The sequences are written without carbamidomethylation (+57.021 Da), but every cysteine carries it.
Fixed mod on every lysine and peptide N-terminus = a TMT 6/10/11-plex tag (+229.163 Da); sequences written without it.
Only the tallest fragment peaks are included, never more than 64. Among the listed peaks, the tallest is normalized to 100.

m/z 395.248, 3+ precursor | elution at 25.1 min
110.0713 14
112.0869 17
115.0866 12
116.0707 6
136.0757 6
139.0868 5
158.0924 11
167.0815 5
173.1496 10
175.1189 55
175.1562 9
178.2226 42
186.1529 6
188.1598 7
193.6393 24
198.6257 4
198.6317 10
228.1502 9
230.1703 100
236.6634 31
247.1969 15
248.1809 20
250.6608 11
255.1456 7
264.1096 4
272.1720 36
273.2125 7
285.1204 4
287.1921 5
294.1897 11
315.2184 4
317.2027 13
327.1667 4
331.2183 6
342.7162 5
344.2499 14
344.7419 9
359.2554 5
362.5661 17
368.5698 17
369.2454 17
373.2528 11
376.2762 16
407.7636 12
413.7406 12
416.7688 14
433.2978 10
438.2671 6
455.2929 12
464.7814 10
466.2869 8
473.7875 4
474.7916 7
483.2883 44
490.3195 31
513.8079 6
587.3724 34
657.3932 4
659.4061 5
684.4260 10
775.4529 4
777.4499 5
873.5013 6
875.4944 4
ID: RNPPGGK 99%
Mods: only the fixed ones | Formula: C46[13C]8H92N14[15N]2O13 | Theoretical neutral mass: 1182.7239 Da | Bonds covered: 6 of 6 | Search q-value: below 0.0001 | Protein match: Jupiter microtubule associated homolog 1 (Jpt1, P97825) | Protein's organism: Mus musculus | Neutral mass: 1182.722 Da
Explained peaks:
110.0713 14 n/a
112.0869 17 imm(R-NH3)
115.0866 12 n/a
116.0707 6 n/a
136.0757 6 n/a
139.0868 5 n/a
158.0924 11 n/a
167.0815 5 n/a
173.1496 10 n/a
175.1189 55 n/a
175.1562 9 n/a
178.2226 42 n/a
186.1529 6 n/a
188.1598 7 n/a
193.6393 24 b_1²⁺
198.6257 4 n/a
198.6317 10 n/a
228.1502 9 n/a
230.1703 100 intact tag
236.6634 31 n/a
247.1969 15 n/a
248.1809 20 n/a
250.6608 11 b_2²⁺
255.1456 7 n/a
264.1096 4 n/a
272.1720 36 n/a
273.2125 7 n/a
285.1204 4 n/a
287.1921 5 n/a
294.1897 11 y_4²⁺
315.2184 4 n/a
317.2027 13 n/a
327.1667 4 n/a
331.2183 6 n/a
342.7162 5 y_5²⁺
344.2499 14 n/a
344.7419 9 n/a
359.2554 5 n/a
362.5661 17 n/a
368.5698 17 n/a
369.2454 17 n/a
373.2528 11 n/a
376.2762 16 y_1
407.7636 12 n/a
413.7406 12 n/a
416.7688 14 n/a
433.2978 10 y_2
438.2671 6 n/a
455.2929 12 n/a
464.7814 10 n/a
466.2869 8 n/a
473.7875 4 n/a
474.7916 7 n/a
483.2883 44 b_2-NH3
490.3195 31 y_3
513.8079 6 n/a
587.3724 34 y_4
657.3932 4 n/a
659.4061 5 n/a
684.4260 10 y_5
775.4529 4 n/a
777.4499 5 n/a
873.5013 6 n/a
875.4944 4 n/a

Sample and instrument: Sample organism: Mus musculus. Experimental condition: strain: mouse embryonic fibroblasts; material: cells; medium: 25 mM glucose medium; extract: Fe-NTA phosphopeptide enrichment; mixed genotypes: IRE1 knockout and IRE1 knockout with IRE1-HA re-expression. The peptides come from proteins digested with trypsin. The measurements used Orbitrap Fusion Lumos as the mass spectrometer and HCD for fragmentation.